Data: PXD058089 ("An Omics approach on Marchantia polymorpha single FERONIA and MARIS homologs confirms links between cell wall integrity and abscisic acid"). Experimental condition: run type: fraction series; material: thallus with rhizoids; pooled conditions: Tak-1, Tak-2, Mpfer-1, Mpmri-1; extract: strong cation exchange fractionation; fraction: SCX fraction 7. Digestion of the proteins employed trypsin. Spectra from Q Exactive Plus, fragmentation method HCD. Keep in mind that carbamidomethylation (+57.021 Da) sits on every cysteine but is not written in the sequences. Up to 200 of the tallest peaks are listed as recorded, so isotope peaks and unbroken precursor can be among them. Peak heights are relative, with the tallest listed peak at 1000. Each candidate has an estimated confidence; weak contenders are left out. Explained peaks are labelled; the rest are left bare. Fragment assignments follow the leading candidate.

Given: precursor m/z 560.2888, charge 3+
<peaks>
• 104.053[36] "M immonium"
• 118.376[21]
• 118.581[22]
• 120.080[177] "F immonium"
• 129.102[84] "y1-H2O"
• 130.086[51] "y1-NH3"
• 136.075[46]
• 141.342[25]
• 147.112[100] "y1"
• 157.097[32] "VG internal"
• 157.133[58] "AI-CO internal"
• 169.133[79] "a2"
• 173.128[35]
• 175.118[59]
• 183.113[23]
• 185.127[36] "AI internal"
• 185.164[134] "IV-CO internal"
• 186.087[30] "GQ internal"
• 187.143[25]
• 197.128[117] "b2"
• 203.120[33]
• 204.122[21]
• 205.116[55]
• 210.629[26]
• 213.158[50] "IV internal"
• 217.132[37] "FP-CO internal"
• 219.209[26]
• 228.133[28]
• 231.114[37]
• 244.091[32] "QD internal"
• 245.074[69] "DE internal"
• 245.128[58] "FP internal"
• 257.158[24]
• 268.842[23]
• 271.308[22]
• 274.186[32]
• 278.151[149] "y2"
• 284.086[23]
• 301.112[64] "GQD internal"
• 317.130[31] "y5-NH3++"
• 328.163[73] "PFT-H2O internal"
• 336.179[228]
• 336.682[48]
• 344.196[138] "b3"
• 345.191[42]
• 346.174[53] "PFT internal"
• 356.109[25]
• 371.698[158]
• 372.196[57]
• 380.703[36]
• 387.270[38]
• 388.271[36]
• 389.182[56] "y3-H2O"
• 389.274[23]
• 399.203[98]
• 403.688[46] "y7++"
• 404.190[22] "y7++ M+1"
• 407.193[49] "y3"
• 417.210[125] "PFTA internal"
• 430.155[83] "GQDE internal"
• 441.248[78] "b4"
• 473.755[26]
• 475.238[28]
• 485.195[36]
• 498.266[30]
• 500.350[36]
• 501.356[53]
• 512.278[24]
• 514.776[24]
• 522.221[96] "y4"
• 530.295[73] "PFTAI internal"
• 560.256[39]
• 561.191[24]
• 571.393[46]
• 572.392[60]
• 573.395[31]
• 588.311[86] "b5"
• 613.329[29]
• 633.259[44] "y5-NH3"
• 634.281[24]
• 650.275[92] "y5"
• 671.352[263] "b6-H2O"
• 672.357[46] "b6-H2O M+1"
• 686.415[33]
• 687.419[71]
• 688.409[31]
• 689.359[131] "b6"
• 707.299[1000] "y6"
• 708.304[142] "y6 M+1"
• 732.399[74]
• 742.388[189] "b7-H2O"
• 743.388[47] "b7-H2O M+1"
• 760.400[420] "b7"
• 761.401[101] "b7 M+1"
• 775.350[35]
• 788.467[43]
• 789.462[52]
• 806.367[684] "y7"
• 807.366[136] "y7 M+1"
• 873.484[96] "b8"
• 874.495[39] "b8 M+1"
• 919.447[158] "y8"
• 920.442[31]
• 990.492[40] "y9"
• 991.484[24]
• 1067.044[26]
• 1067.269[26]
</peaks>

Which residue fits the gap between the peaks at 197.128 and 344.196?
The residue matching the gap of 147.068 is phenylalanine (F), residue mass 147.068.

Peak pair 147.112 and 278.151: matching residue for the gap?
Here the gap is 131.039, a match for methionine (M) with its residue mass of 131.040.

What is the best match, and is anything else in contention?
  PVFPFTAIVGQDEMK (99%)

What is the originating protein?
Mg-protoporphyrin IX chelatase (AXG93_698s1030, A0A176VEP4), residues 93 to 107.

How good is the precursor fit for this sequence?
The error is +0.6 ppm relative to the theoretical m/z of 560.2885.

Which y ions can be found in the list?
y1, y2, y3, y4, y5, y6, y7, y8 and y9.

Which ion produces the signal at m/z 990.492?
What appears at m/z 990.492 is y9, namely the last 9 residues (AIVGQDEMK), charge 1+.